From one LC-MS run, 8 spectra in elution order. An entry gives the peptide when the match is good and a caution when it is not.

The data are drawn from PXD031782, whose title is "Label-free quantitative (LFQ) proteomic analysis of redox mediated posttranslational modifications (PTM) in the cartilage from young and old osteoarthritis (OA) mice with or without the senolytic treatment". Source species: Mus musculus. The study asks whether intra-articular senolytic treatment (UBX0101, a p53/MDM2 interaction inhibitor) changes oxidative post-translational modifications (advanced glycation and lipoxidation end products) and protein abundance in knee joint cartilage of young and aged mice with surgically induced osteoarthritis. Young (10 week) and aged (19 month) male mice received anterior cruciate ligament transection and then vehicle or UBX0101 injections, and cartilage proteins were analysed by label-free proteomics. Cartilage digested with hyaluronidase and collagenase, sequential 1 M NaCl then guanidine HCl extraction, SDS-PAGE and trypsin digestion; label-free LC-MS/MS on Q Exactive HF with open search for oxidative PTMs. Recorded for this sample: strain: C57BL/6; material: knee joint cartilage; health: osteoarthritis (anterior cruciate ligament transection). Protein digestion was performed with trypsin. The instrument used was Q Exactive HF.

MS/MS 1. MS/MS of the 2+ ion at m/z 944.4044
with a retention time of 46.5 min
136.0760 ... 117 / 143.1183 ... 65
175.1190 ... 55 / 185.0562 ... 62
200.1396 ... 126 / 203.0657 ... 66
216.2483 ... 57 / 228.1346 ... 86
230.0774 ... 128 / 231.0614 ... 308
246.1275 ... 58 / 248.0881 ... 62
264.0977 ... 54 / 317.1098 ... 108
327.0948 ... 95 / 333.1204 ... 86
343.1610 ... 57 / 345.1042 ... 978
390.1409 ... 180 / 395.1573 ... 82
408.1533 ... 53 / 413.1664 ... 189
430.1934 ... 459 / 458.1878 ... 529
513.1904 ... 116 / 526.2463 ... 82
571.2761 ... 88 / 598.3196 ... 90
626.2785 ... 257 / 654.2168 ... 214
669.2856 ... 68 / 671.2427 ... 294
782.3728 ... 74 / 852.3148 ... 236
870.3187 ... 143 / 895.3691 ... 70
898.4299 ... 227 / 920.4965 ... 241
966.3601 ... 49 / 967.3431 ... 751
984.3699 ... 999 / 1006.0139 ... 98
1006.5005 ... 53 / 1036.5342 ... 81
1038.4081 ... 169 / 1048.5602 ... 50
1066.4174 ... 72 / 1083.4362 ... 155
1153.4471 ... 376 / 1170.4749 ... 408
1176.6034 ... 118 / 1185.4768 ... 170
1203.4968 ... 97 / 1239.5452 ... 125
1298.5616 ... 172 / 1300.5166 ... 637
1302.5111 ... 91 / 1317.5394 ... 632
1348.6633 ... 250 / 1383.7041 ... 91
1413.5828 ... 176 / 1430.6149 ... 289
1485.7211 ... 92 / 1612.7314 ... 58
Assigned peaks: 200.1396 (internal NI-CO) | 203.0657 (a2) | 228.1346 (internal NI) | 230.0774 (y2-H2O) | 231.0614 (b2) | 248.0881 (y2) | 317.1098 (a3) | 327.0948 (b3-H2O) | 343.1610 (y3-H2O) | 345.1042 (b3) | 430.1934 (a4) | 458.1878 (b4) | 571.2761 (b5) | 966.3601 (y8-H2O) | 967.3431 (y8-NH3) | 984.3699 (y8) | 1066.4174 (y9-NH3) | 1083.4362 (y9) | 1153.4471 (y10-NH3) | 1170.4749 (y10) | 1239.5452 (b11) | 1300.5166 (y11-NH3) | 1317.5394 (y11) | 1430.6149 (y12)
Proposed sequence: DDNIIFSVPTDQC(cam)IDN with a sodium ion in place of a proton (+21.982 Da) (unlocalised) - fairly high, 90%
Protein: Neutrophil gelatinase-associated lipocalin (Lcn2, P11672)

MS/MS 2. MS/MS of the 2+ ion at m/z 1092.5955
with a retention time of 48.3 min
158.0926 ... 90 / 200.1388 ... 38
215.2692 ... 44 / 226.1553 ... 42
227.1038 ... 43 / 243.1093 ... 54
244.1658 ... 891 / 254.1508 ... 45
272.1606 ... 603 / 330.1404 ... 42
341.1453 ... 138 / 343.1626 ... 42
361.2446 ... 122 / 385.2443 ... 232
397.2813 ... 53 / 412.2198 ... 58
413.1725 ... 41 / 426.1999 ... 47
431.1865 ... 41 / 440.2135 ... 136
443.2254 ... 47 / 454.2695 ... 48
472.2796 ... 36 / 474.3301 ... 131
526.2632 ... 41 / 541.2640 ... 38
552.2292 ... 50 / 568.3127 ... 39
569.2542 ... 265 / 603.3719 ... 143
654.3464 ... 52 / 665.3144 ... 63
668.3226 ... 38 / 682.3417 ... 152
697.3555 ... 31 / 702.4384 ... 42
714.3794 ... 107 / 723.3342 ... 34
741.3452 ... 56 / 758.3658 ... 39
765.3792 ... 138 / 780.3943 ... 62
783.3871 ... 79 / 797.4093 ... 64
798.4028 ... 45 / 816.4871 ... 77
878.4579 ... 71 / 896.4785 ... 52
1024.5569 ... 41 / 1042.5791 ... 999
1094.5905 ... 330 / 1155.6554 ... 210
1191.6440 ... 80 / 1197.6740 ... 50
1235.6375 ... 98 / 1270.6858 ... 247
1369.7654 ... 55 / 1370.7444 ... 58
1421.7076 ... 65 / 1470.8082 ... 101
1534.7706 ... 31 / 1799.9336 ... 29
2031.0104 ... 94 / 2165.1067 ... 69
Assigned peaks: 227.1038 (internal PE) | 243.1093 (internal NQ) | 244.1658 (a2) | 254.1508 (b2-H2O) | 272.1606 (b2) | 330.1404 (internal SNQ) | 341.1453 (internal PEN) | 343.1626 (internal ENV) | 361.2446 (y3) | 385.2443 (b3) | 431.1865 (internal SNQT) | 440.2135 (internal PENV) | 443.2254 (internal LSNQ) | 454.2695 (b4-H2O) | 472.2796 (b4) | 474.3301 (y4) | 568.3127 (b5-H2O) | 569.2542 (internal PENVE) | 603.3719 (y5) | 682.3417 (internal PENVEI) | 697.3555 (b6-NH3) | 702.4384 (y6) | 714.3794 (b6) | 797.4093 (b7-H2O) | 798.4028 (b7-NH3) | 816.4871 (y7) | 896.4785 (b8-H2O) | 1024.5569 (y9-H2O) | 1042.5791 (y9) | 1155.6554 (y10) | 1270.6858 (y11) | 1369.7654 (y12) | 1470.8082 (y13) | 1799.9336 (y16)
Proposed sequence: (cam)-TILSNQTVDIPENVEITLK - medium, 65%

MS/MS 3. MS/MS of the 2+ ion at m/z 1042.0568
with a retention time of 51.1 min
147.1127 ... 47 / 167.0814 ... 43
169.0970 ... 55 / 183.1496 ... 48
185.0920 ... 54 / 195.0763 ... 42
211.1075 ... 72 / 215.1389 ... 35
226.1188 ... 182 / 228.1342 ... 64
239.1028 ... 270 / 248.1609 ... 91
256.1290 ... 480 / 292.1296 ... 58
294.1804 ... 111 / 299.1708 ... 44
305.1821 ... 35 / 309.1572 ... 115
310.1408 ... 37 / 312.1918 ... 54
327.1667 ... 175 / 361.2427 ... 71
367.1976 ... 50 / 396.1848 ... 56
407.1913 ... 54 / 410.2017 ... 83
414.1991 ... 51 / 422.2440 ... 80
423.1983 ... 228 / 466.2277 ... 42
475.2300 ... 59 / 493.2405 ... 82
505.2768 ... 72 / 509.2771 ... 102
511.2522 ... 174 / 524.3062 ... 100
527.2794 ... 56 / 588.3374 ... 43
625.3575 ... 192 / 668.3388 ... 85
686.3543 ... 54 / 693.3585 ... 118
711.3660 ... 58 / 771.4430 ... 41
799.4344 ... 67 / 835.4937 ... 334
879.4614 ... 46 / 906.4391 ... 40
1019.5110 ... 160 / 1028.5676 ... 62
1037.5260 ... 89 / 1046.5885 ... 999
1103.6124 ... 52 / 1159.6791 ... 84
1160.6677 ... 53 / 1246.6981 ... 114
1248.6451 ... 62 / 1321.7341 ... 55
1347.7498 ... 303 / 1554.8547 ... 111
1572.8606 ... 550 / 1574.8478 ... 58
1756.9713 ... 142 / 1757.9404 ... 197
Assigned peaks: 147.1127 (y1) | 167.0814 (internal PS-H2O) | 169.0970 (internal PA) | 185.0920 (internal PS) | 215.1389 (internal IT) | 226.1188 (internal PQ) | 228.1342 (a2) | 248.1609 (y2) | 256.1290 (b2) | 294.1804 (internal PIT-H2O) | 299.1708 (a3) | 309.1572 (b3-H2O) | 312.1918 (internal PIT) | 327.1667 (b3) | 361.2427 (y3) | 410.2017 (internal PSPQ) | 414.1991 (internal SPQT) | 493.2405 (b5-H2O) | 511.2522 (b5) | 524.3062 (y4) | 527.2794 (internal PQTSL) | 588.3374 (internal PITYL) | 625.3575 (y5) | 686.3543 (internal PNPITY) | 835.4937 (y7) | 906.4391 (b9-H2O) | 1019.5110 (b10-H2O) | 1028.5676 (y9-H2O) | 1037.5260 (b10) | 1046.5885 (y9) | 1159.6791 (y10) | 1246.6981 (y11) | 1347.7498 (y12) | 1554.8547 (y14-H2O) | 1572.8606 (y14)
Proposed sequence: (cam)-TPAPSPQTSLPNPITYLTK - very low, 30%

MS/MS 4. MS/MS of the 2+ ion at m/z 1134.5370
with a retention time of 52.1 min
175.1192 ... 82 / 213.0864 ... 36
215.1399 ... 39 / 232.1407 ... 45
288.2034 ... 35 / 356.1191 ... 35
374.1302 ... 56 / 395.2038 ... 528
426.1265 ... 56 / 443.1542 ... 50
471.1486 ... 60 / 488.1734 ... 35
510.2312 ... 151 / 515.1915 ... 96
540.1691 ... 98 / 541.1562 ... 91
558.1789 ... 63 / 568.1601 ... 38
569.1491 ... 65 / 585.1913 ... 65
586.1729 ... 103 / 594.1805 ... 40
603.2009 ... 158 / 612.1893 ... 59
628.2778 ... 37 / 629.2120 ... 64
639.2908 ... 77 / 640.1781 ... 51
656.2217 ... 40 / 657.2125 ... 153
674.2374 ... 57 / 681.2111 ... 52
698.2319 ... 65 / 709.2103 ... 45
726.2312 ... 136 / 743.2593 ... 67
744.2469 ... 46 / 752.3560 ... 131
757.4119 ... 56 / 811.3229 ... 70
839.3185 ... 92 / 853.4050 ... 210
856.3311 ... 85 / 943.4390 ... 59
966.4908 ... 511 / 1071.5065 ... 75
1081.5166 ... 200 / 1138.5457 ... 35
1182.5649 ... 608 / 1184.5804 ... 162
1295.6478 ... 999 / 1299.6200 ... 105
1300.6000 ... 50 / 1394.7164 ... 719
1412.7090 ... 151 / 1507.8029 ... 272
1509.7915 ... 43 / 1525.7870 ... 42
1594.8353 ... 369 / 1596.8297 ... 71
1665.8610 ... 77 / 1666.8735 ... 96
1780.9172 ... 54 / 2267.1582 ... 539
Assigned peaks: 175.1192 (y1) | 215.1399 (internal IT) | 232.1407 (y2) | 356.1191 (b4-H2O) | 374.1302 (b4) | 395.2038 (y3) | 471.1486 (b5-NH3) | 488.1734 (b5) | 510.2312 (y4) | 585.1913 (b6-H2O) | 586.1729 (b6-NH3) | 603.2009 (b6) | 656.2217 (b7-H2O) | 657.2125 (b7-NH3) | 674.2374 (b7) | 743.2593 (b8-H2O) | 744.2469 (b8-NH3) | 752.3560 (y6) | 853.4050 (y7) | 966.4908 (y8) | 1081.5166 (y9) | 1182.5649 (y10) | 1295.6478 (y11) | 1394.7164 (y12) | 1507.8029 (y13) | 1594.8353 (y14) | 1665.8610 (y15) | 1666.8735 (y15 13C)
Proposed sequence: GGSD(cam)NDASLVITDLTLEDYGR - very low, 20%; or (cam)-GGSDNDASLVITDLTLEDYGR - very low, 10%
The site of the modification is ambiguous.

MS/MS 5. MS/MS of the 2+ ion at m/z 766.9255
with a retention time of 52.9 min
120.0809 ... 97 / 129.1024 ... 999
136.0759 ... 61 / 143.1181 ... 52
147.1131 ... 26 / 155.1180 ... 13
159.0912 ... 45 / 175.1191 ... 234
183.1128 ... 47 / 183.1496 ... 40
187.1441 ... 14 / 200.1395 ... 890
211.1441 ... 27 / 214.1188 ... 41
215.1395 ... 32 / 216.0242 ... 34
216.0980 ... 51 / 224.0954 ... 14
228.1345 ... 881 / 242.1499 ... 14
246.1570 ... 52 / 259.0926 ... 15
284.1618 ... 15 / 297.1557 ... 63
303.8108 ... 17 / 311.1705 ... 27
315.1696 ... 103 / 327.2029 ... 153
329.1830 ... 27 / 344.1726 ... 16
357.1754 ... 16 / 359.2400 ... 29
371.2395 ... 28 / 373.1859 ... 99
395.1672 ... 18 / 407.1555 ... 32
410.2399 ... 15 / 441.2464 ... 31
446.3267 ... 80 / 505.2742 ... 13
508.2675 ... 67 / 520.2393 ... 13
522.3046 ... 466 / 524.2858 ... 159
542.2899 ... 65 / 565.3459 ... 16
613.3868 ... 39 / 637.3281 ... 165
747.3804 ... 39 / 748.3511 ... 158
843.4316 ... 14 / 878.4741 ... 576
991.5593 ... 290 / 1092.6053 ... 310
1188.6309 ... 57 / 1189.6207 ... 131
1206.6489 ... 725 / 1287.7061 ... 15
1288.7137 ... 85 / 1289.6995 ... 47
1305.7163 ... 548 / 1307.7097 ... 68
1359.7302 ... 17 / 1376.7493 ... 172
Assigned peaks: 129.1024 (a1) | 136.0759 (imm(Y)) | 175.1191 (y1) | 187.1441 (internal TL-CO) | 200.1395 (a2) | 214.1188 (internal VN) | 215.1395 (internal TL) | 216.0980 (internal NT) | 228.1345 (b2) | 242.1499 (internal LQ) | 246.1570 (y2) | 311.1705 (internal NTL-H2O) | 327.2029 (b3) | 329.1830 (internal NTL) | 357.1754 (internal LQD) | 359.2400 (y3) | 407.1555 (internal QDY) | 441.2464 (b4) | 505.2742 (y4-NH3) | 520.2393 (internal LQDY) | 522.3046 (y4) | 524.2858 (b5-H2O) | 542.2899 (b5) | 637.3281 (y5) | 747.3804 (y6-H2O) | 878.4741 (y7) | 991.5593 (y8) | 1092.6053 (y9) | 1188.6309 (y10-H2O) | 1189.6207 (y10-NH3) | 1206.6489 (y10) | 1287.7061 (b11) | 1305.7163 (y11) | 1359.7302 (y12-NH3) | 1376.7493 (y12)
Proposed sequence: (cam)-VAVNTLLQDYLAR - fairly high, 85%
Modified residues: carbamidomethylation on the N-terminus
Elemental formula: C68H113N19O21
Calculated monoisotopic mass: 1531.8358 Da
Precursor mass error: +0.4 ppm
Intensity explained: 84%
Backbone bonds with an ion: 11 of 12
Protein: Cartilage intermediate layer protein 2 (Cilp2, D3Z7H8)

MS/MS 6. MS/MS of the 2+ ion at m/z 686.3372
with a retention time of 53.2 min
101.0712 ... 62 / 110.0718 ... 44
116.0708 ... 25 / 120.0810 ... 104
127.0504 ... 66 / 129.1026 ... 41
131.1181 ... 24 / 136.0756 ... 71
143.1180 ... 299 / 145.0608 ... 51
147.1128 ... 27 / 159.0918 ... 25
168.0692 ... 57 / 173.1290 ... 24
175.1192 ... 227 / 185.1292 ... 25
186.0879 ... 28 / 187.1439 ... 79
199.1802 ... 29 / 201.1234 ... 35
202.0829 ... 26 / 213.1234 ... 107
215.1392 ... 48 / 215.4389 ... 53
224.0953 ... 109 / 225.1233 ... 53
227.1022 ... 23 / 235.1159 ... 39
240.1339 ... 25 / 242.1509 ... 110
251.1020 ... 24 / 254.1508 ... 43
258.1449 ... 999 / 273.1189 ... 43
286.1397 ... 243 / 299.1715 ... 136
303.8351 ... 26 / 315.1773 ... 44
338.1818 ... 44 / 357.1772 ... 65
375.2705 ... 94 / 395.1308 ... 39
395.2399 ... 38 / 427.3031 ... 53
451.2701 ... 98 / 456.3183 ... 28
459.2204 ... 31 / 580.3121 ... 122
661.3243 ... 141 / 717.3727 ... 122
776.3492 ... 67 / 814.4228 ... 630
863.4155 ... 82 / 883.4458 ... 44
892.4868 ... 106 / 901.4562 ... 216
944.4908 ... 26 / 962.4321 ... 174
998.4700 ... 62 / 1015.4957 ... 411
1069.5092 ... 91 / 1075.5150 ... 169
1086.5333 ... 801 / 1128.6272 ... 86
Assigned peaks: 110.0718 (imm(H)) | 136.0756 (imm(Y)) | 145.0608 (a1) | 175.1192 (y1) | 185.1292 (internal IA) | 186.0879 (internal AN) | 202.0829 (internal NS) | 258.1449 (a2) | 273.1189 (internal ANS) | 286.1397 (b2) | 299.1715 (internal IAN) | 338.1818 (y2) | 357.1772 (b3) | 451.2701 (y3) | 580.3121 (y4) | 717.3727 (y5) | 814.4228 (y6) | 883.4458 (y7-H2O) | 901.4562 (y7) | 998.4700 (y8-NH3) | 1015.4957 (y8) | 1069.5092 (y9-NH3) | 1086.5333 (y9)
Proposed sequence: (cam)-DIANSPHELYR - medium, 65%

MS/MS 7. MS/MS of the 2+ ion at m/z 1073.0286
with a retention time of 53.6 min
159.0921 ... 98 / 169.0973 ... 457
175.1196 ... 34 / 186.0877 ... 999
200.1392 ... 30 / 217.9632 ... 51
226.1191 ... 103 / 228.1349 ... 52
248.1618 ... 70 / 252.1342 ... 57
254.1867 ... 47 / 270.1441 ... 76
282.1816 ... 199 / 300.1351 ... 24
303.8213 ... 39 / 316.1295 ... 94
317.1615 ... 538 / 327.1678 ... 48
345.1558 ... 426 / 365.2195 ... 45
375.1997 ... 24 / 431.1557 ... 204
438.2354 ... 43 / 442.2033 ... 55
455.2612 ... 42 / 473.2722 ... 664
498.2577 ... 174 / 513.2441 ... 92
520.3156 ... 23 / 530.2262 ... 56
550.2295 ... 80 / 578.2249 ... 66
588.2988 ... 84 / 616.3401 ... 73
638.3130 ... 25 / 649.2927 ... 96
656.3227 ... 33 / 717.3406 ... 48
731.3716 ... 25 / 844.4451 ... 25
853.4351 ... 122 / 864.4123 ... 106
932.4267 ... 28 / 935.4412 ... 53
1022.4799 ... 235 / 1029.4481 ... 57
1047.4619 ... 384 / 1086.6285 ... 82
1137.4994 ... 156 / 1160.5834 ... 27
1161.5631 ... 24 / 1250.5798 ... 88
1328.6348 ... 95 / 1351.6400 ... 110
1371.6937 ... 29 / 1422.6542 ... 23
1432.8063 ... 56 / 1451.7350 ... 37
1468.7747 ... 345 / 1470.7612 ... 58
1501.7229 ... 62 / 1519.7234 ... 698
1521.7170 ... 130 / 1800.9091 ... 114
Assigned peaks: 159.0921 (imm(W)) | 169.0973 (internal PA) | 226.1191 (internal PQ) | 248.1618 (y2) | 252.1342 (internal PAT-H2O) | 270.1441 (internal PAT) | 282.1816 (internal PAL) | 317.1615 (a2) | 327.1678 (internal PQT) | 345.1558 (b2) | 442.2033 (b3) | 455.2612 (y4-H2O) | 473.2722 (y4) | 498.2577 (internal PATLD) | 513.2441 (b4) | 588.2988 (y5) | 717.3406 (y6) | 864.4123 (y7) | 935.4412 (y8) | 1022.4799 (y9) | 1137.4994 (y10) | 1250.5798 (y11) | 1351.6400 (y12) | 1422.6542 (y13) | 1501.7229 (y14-H2O) | 1519.7234 (y14) | 1800.9091 (y17)
Proposed sequence: (cam)-TWPALPATLDSAFEDPQTK - medium, 70%

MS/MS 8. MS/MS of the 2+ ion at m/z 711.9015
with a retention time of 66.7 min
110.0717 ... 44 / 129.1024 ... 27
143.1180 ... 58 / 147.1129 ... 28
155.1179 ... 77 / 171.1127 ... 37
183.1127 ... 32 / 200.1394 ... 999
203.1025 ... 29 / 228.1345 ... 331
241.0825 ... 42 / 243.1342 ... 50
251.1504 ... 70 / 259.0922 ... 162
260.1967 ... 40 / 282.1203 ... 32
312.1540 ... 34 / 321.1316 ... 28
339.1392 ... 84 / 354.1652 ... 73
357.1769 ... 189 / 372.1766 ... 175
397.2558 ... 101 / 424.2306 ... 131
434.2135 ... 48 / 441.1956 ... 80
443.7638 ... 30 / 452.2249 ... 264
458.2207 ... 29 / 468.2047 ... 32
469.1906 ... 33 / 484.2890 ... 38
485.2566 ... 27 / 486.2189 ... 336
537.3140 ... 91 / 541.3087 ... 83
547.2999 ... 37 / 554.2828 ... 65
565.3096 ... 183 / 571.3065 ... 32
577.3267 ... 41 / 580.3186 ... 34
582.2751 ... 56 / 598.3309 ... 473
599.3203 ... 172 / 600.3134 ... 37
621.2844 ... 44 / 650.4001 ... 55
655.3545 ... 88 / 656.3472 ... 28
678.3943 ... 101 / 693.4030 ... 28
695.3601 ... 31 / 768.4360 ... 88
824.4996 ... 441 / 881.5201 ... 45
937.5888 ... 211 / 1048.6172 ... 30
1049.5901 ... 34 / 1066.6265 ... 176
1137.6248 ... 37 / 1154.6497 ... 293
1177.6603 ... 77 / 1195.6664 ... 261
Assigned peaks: 110.0717 (imm(H)) | 129.1024 (y1-H2O) | 143.1180 (internal IG-CO) | 147.1129 (y1) | 171.1127 (internal IG) | 200.1394 (a2) | 228.1345 (b2) | 241.0825 (internal EE-H2O) | 243.1342 (internal LE) | 251.1504 (internal HL) | 259.0922 (internal EE) | 260.1967 (y2) | 282.1203 (internal GSH) | 339.1392 (internal GGSH) | 354.1652 (internal LEE-H2O) | 357.1769 (b3) | 372.1766 (internal LEE) | 397.2558 (y3) | 468.2047 (b4-H2O) | 484.2890 (y4) | 486.2189 (b4) | 541.3087 (y5) | 580.3186 (y6-H2O) | 598.3309 (y6) | 693.4030 (y7-H2O) | 824.4996 (y8) | 937.5888 (y9) | 1048.6172 (y10-H2O) | 1049.5901 (y10-NH3) | 1066.6265 (y10) | 1177.6603 (y11-H2O) | 1195.6664 (y11)
Proposed sequence: (cam)-GLEELLIGGSHLK - low, 50%